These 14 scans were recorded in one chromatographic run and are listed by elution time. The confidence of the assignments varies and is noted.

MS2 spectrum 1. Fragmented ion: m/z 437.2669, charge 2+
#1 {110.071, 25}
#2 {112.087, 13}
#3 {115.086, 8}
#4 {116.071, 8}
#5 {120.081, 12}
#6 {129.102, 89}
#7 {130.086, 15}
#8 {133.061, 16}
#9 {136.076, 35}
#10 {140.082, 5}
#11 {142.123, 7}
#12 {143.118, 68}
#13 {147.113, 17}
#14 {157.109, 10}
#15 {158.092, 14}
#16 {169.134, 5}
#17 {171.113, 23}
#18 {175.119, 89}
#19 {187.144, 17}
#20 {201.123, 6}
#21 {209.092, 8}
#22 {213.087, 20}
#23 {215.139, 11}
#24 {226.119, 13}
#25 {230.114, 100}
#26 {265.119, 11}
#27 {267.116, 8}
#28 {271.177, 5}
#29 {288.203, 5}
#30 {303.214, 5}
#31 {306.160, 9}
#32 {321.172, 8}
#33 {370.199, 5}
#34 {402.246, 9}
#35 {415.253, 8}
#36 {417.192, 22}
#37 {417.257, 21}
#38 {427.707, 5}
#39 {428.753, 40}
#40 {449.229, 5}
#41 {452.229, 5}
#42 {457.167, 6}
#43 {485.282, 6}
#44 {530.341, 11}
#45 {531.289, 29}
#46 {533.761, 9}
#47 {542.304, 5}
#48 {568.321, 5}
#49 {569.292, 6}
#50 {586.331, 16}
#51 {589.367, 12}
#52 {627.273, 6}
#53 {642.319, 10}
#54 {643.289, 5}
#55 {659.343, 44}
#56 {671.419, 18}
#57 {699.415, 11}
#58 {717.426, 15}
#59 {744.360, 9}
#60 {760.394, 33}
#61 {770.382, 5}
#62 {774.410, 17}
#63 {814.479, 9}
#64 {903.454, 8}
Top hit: RQSITIR - 85%
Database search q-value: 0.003
Fragment assignments: imm R-17 112.087; y1-18 157.109; y1-17 158.092; y1 175.119; y2-17 271.177; y2 288.203; precursor-17^2 428.753; b4 485.282; b5-18 568.321; b5 586.331; y5 589.367; a6 671.419; b6 699.415; y6 717.426
Probably co-isolated: NKYEDEINKR, 3+, precursor 436.89. Ions: y2 303.214; y3 417.257; y4 530.341; y6 774.410; y7 903.454

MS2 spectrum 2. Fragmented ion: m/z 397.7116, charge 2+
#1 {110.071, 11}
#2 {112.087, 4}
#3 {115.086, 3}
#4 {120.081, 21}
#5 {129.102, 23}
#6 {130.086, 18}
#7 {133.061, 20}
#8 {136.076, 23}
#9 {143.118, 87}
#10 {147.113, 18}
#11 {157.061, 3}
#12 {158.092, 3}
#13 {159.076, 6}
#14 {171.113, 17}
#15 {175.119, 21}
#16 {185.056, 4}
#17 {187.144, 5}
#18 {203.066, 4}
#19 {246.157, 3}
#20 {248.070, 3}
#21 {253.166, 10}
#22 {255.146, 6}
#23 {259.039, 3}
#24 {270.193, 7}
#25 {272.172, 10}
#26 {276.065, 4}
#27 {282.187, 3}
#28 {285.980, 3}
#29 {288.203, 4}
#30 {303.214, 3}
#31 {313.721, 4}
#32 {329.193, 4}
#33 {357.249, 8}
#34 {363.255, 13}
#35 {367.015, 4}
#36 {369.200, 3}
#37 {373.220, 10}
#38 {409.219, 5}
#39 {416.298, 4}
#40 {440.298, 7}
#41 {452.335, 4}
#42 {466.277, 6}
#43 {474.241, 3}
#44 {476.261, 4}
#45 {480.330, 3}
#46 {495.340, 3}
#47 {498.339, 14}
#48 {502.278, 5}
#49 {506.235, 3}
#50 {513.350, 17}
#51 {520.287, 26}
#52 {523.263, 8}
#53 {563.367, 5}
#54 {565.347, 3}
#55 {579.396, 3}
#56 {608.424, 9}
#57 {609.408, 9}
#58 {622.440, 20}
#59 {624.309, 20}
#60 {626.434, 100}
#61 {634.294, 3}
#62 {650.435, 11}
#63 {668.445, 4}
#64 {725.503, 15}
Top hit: GLTNYAR - 90%
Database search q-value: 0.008
Fragment assignments: imm R-17 112.087; imm Y 136.076; a2 143.118; y1-17 158.092; b2 171.113; y1 175.119; y2 246.157; y6^2 369.200; y3 409.219; y4-17 506.235; y4 523.263; y5 624.309

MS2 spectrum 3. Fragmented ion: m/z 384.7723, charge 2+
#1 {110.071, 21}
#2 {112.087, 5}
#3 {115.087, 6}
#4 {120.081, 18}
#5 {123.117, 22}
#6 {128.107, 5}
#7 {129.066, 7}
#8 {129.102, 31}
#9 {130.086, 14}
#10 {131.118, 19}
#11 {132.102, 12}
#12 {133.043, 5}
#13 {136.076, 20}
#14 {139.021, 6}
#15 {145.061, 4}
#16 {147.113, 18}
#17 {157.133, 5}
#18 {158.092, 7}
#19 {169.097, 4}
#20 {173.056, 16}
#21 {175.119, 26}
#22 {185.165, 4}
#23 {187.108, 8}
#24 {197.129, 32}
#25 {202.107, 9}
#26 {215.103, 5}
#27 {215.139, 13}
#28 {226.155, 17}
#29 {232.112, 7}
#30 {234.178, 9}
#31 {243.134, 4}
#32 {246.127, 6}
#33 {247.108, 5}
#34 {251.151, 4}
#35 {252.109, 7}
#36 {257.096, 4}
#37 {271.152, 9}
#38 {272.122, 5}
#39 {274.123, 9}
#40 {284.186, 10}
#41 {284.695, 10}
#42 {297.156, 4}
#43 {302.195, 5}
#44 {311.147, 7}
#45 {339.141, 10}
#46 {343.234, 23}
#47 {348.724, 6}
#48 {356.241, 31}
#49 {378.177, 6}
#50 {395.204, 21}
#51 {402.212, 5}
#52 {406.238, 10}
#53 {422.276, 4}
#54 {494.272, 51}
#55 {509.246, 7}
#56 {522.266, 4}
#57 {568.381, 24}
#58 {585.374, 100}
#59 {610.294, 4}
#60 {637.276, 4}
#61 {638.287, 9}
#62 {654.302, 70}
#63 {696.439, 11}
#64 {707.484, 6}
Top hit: unknown

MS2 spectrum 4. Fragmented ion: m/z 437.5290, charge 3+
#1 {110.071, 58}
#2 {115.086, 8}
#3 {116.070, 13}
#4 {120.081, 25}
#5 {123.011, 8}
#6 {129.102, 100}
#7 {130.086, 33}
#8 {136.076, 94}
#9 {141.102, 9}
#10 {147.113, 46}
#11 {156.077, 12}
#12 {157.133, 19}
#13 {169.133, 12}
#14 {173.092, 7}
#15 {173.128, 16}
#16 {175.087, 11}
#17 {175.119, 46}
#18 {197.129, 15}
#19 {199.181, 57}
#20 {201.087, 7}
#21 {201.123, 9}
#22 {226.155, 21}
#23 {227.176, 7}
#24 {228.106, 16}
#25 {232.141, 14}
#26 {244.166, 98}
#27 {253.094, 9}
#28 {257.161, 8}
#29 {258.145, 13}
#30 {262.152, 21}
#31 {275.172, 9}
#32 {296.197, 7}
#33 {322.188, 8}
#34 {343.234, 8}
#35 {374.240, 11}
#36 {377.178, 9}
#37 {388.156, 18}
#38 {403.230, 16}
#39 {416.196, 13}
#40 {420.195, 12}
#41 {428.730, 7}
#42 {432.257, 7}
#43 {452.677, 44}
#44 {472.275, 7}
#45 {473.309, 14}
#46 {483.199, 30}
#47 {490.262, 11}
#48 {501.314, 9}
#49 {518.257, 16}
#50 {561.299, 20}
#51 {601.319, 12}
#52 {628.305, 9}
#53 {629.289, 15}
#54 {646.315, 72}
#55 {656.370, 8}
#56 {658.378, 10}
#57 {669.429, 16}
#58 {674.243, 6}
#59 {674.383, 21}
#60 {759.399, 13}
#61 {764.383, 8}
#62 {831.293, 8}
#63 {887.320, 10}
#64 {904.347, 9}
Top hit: unassigned

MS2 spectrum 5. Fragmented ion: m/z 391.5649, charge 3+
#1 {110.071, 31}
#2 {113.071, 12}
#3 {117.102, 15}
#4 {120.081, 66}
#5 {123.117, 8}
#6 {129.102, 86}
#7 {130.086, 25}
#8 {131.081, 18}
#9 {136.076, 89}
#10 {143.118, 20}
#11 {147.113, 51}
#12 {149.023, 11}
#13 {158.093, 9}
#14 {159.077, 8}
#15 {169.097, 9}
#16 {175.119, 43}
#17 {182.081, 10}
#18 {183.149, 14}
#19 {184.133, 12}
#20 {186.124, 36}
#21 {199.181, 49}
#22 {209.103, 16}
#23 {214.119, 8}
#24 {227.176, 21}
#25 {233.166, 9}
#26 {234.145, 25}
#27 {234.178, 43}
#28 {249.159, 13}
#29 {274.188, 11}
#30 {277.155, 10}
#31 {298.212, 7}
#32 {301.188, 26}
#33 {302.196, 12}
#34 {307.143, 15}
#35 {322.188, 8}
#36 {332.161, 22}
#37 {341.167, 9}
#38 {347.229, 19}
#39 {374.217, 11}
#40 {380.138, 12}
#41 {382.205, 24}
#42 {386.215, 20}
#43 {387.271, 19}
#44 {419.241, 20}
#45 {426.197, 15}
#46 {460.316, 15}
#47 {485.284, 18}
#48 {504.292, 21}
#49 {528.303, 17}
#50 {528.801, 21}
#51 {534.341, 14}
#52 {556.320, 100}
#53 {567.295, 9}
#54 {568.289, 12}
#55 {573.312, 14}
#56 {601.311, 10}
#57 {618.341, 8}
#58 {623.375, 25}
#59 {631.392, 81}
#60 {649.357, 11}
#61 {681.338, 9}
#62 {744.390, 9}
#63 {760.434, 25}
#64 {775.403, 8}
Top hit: VQGKEPFIVR - 95%
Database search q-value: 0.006
Fragment assignments: imm F 120.081; y1-17 158.093; y1 175.119; y2 274.188; y3 387.271; y9-18^2 528.303; y9-17^2 528.801; y4 534.341; y5 631.392; y6 760.434

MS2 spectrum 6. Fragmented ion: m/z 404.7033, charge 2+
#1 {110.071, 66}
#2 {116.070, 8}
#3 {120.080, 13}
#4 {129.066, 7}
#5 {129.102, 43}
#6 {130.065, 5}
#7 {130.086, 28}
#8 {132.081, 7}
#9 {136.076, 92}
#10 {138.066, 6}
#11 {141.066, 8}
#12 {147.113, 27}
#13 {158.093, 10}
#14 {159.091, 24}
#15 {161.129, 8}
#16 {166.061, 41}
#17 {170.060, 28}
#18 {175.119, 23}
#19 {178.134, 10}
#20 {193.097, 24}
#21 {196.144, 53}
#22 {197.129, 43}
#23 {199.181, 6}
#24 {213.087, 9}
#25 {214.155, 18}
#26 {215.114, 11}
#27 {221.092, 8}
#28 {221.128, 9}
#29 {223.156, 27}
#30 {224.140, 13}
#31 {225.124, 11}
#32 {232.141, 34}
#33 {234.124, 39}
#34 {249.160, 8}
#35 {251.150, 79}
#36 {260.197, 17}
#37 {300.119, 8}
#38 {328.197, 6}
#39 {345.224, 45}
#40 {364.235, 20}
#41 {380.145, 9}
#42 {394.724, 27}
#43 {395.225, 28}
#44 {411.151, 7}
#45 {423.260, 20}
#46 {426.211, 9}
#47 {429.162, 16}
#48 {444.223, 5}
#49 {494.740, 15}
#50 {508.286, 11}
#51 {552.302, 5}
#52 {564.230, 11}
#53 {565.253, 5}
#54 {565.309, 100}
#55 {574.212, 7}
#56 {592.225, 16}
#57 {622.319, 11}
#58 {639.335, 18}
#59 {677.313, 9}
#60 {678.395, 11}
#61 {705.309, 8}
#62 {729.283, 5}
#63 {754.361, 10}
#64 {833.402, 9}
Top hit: none found
Seems to contain ions of: LLHPDSEYLK, 3+, precursor 405.55. Ions: y1 147.113; y2 260.197; b3 364.235; y3 423.260; y4 552.302; y5 639.335; y6 754.361

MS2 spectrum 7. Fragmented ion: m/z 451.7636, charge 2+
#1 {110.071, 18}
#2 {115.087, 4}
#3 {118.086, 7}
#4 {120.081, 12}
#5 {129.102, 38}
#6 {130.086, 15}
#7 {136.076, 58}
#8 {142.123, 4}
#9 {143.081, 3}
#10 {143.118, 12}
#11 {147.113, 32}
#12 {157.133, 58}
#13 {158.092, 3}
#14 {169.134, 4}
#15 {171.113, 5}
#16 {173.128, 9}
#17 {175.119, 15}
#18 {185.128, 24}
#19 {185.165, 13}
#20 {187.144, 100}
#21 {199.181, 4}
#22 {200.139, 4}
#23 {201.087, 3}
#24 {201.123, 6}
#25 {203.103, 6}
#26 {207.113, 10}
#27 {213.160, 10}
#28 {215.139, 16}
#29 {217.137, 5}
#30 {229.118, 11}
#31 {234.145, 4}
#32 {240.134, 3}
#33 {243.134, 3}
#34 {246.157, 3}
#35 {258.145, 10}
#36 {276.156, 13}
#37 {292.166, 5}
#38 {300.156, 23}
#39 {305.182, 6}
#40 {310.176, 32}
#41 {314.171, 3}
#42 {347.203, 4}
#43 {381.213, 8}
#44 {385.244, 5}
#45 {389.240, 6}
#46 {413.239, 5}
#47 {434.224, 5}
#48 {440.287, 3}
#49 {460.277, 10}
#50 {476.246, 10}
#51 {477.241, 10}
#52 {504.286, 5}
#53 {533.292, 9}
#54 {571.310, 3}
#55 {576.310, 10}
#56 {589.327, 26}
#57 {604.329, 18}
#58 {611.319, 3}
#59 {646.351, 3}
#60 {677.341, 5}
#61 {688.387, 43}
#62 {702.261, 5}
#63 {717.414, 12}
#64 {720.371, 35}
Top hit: TIVEAIEK - 95%
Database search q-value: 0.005
Fragment assignments: y1-18 129.102; y1-17 130.086; y1 147.113; a2 187.144; b2 215.139; y2-18 258.145; y2 276.156; VEA internal 300.156; EAI internal 314.171; y3 389.240; IVEA internal 413.239; y4 460.277; y5-18 571.310; y6 688.387

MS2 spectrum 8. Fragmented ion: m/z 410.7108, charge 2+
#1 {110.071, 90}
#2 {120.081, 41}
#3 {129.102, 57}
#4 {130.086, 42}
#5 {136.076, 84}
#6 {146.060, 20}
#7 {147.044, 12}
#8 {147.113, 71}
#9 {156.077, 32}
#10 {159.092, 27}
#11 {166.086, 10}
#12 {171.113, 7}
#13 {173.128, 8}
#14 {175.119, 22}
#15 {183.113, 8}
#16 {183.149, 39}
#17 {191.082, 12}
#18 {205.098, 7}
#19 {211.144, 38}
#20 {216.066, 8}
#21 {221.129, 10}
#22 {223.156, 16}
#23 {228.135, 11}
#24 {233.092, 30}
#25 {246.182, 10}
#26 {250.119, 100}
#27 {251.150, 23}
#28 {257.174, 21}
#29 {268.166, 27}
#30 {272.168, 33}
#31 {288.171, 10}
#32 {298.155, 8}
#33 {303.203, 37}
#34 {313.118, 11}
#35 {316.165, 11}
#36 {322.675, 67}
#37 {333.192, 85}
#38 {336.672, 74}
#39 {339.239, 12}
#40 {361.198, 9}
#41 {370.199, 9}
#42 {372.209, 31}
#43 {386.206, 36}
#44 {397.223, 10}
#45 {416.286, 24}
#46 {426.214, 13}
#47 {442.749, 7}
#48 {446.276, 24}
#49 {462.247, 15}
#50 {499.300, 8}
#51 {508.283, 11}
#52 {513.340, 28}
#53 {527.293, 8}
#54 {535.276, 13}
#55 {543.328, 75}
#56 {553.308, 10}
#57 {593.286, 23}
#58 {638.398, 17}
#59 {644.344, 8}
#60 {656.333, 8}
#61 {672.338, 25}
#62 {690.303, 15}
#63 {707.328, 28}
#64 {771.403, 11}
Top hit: not identified

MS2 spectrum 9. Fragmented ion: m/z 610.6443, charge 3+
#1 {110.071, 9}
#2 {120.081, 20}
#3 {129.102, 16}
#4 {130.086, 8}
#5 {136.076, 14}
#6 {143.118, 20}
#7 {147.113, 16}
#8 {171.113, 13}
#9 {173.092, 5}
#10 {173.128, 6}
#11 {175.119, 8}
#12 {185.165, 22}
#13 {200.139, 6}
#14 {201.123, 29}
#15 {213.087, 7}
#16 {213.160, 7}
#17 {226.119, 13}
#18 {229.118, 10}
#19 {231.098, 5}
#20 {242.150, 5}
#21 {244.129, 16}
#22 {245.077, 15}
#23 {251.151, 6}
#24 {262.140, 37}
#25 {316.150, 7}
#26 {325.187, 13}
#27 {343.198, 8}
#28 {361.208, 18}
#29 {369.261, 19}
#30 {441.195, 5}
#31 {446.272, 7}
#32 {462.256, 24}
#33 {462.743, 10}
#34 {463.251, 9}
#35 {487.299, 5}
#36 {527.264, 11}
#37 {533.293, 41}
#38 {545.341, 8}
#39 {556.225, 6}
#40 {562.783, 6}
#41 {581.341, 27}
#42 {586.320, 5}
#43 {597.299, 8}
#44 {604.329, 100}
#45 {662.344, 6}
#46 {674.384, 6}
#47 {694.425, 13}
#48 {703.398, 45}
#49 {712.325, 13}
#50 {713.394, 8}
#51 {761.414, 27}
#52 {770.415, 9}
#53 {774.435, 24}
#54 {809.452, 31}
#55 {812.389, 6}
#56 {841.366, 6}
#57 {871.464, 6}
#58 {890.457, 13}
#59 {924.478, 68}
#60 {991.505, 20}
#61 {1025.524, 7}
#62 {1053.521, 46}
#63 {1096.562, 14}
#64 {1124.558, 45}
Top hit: LHPETAYFTGPEVVNR - 90%
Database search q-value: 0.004
Fragment assignments: imm H 110.071; imm F 120.081; imm Y 136.076; y1 175.119; b2 251.151; y4 487.299; y14^3 527.264; y6 713.394; y7 770.415; b7 812.389; y8 871.464

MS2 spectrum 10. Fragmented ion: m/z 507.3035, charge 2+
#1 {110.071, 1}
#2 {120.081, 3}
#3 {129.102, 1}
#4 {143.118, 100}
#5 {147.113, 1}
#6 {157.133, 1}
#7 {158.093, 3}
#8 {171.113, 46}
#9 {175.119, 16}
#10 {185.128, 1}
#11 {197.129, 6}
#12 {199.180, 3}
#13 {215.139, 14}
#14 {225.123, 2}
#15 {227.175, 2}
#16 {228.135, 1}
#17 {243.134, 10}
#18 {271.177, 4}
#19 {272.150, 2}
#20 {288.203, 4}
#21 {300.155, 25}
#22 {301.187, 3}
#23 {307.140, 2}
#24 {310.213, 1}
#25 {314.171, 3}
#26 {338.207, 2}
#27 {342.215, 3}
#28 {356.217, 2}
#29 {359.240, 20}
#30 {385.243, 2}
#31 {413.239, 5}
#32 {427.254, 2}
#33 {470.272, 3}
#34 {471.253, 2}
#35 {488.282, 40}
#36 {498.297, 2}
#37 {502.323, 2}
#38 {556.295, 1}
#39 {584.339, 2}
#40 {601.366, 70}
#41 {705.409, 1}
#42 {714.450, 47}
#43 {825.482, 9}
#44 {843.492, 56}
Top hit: GIEIIEALR - 98%
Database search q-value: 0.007
Fragment assignments: a2 143.118; AL-28 internal 157.133; y1-17 158.093; b2 171.113; y1 175.119; AL internal 185.128; II-28 internal 199.180; IE-28 internal 215.139; IE-18 internal 225.123; II internal 227.175; IE internal 243.134; y2-17 271.177; y2 288.203; b3 300.155; y5^2 301.187; IEA internal 314.171; IEI-18 internal 338.207; y3-17 342.215; IEI internal 356.217; y3 359.240; a4 385.243; b4 413.239; IIEA internal 427.254; y4-18 470.272; y4-17 471.253; y4 488.282; precursor-18^2 498.297; y5-17 584.339; y5 601.366; y6 714.450; y7-18 825.482; y7 843.492

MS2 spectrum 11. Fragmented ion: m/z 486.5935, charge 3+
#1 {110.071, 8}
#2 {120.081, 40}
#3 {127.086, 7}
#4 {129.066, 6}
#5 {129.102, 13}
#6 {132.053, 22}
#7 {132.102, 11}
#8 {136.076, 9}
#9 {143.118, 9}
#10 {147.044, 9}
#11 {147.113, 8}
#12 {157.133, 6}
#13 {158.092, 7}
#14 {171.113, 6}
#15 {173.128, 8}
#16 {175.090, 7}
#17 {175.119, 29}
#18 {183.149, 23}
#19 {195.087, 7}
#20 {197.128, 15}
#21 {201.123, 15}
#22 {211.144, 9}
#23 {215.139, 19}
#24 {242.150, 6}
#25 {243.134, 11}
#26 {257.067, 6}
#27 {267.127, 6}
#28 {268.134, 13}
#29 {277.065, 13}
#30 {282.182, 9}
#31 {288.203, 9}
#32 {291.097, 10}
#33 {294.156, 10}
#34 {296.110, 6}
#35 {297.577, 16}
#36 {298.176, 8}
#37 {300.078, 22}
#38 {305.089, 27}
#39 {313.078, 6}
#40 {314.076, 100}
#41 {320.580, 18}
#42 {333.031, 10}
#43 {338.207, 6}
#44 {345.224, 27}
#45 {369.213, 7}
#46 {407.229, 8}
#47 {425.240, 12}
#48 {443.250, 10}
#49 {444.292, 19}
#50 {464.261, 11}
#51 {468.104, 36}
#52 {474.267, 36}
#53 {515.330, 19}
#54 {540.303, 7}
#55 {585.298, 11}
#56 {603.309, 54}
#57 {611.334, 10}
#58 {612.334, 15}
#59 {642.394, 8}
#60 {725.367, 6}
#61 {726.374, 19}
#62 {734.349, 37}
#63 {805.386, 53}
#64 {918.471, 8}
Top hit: unknown

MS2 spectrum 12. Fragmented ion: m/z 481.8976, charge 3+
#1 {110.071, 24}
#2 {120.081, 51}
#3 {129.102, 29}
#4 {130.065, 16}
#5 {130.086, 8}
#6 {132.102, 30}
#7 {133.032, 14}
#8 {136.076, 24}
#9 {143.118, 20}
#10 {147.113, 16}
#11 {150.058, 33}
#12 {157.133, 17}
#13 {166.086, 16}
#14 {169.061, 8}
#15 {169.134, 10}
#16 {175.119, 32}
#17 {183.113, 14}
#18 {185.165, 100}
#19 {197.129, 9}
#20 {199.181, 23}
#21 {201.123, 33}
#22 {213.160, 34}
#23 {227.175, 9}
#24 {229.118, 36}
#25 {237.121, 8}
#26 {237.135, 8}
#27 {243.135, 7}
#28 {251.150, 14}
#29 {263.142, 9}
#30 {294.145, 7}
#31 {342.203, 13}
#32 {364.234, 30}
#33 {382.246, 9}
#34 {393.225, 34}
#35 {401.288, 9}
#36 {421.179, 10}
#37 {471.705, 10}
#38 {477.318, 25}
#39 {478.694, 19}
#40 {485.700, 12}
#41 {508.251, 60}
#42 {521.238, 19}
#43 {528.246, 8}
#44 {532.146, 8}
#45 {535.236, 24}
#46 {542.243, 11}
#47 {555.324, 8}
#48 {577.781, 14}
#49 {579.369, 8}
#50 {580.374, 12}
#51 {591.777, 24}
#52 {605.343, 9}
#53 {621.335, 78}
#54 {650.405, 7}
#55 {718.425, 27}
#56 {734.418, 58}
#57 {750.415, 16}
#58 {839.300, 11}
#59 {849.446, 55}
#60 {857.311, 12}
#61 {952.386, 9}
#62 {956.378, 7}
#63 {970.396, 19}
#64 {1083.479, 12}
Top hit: no peptide assigned

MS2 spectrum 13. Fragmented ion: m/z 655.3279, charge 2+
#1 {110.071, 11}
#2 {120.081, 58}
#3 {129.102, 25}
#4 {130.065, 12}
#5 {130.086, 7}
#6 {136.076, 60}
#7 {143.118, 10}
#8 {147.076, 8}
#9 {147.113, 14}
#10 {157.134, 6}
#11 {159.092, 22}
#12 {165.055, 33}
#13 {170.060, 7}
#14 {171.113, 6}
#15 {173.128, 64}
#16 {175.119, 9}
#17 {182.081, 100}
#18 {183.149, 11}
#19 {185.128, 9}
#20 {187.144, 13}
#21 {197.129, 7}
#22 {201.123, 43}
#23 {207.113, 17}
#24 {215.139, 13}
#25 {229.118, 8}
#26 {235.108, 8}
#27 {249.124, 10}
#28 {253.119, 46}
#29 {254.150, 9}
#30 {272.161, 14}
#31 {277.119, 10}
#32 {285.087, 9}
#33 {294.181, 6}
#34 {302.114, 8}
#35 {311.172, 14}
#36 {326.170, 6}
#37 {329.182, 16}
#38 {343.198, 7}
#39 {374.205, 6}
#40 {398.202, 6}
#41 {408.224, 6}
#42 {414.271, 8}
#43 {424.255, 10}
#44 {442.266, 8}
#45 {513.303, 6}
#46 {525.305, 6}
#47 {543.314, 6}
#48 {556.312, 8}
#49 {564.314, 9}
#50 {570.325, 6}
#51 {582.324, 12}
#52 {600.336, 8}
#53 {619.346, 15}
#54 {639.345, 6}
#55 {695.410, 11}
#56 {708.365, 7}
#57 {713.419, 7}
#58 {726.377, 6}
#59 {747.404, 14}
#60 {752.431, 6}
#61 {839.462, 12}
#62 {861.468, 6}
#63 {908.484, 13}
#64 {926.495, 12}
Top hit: WDFIEPVEFK - 85%
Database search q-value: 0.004
Fragment assignments: imm F 120.081; y1-18 129.102; y1-17 130.086; y1 147.113; imm W 159.092; y2 294.181; b2 302.114; y5 619.346; y7 861.468

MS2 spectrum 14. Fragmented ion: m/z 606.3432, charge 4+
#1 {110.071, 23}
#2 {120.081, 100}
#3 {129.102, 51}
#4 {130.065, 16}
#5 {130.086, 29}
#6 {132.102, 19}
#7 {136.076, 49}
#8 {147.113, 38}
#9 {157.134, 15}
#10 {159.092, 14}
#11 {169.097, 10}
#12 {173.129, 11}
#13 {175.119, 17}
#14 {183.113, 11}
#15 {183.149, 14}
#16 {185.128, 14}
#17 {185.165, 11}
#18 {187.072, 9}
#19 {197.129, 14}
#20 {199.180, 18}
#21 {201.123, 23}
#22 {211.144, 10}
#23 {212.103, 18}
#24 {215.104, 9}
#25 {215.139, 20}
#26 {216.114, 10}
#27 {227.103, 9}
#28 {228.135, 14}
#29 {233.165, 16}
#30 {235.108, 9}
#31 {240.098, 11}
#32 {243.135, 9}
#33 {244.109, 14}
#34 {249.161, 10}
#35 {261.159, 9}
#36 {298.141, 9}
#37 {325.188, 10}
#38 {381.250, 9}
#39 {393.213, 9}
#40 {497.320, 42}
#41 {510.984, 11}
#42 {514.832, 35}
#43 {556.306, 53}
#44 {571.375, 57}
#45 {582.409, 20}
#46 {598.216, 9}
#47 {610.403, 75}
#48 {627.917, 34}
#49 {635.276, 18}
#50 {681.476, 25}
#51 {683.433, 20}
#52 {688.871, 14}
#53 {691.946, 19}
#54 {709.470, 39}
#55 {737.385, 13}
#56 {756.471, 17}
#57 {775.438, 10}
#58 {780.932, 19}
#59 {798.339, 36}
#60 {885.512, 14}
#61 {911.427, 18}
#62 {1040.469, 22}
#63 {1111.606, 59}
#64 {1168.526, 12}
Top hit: [Gln->pyro-Glu]-QGLSEHYLEQLISGLRKAGLVK - 90%
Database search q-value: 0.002
Fragment assignments: imm H 110.071; y1-18 129.102; y1-17 130.086; imm Y 136.076; y1 147.113; y11^3 381.250; y10^2 514.832; y11^2 571.375; y12^2 627.917; b6 635.276; y13-17^2 683.433; y13^2 691.946; y14^2 756.471; b7 798.339; b8 911.427; b9 1040.469; b10 1168.526

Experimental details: Proteolysis was carried out with trypsin. Measured on Orbitrap Exploris 480 (HCD).